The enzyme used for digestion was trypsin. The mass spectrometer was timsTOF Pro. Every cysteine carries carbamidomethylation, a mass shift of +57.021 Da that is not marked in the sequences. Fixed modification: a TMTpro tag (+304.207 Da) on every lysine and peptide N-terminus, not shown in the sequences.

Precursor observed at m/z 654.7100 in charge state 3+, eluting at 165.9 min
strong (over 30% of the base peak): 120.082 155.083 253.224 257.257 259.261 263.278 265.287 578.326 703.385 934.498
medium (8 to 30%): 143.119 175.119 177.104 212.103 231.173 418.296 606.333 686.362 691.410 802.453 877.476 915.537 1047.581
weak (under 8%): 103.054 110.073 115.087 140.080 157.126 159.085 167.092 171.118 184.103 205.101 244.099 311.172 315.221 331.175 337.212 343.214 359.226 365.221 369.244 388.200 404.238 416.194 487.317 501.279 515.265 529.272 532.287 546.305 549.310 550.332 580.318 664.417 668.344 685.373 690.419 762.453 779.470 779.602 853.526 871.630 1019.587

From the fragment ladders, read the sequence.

Charge 3+ and m/z 654.7100 put the neutral mass of the precursor at 1961.108 Da.

y ladder, read from the C-terminal end, beginning with water plus a proton (19.018):
y1 175.119: +156.101 = R
y 549.310: +374.191 = residues not identified by this step
y 606.333: +57.023 = G
y 703.385: +97.052 = P
y 802.453: +99.068 = V
y 915.537: +113.084 = L/I
End of the y ladder to MH+: 1046.58 = residues not identified by this step

b-ion series, N-terminus onward, starting at 1.007 (a proton):
b1 418.296: +417.289 = L/I with the terminal +304.21
b2 578.326: +160.030 = C(+57.02)
b3 691.410: +113.084 = L/I
b4 762.453: +71.043 = A
b5 877.476: +115.023 = D
b6 934.498: +57.022 = G
b7 1047.581: +113.083 = L/I

Combined: LCLADGLLVPG{374.191}R. These steps give only the mass of each gap. Any L could be I.

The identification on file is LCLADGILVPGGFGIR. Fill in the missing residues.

374.191 Da is GFGI, whose residues add up to 374.195.
Peptide mass: 1961.109 Da (calculated).

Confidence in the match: firm, 99%
Labelled peaks: y1 (175.119) | y5 (549.310) | y6 (606.333) | y7 (703.385) | y8 (802.453) | y9 (915.537) | b1 (418.296) | b2 (578.326) | b3 (691.410) | b4 (762.453) | b5 (877.476) | b6 (934.498) | b7 (1047.581) | y5-NH3 (532.287) | y7-NH3 (686.362) | a2 (550.332) | a7 (1019.587) | int. PGG (212.103) | int. VPGG (311.172) | int. PGGFG (416.194) | int. PGGFGI (529.272) | imm(F) (120.082)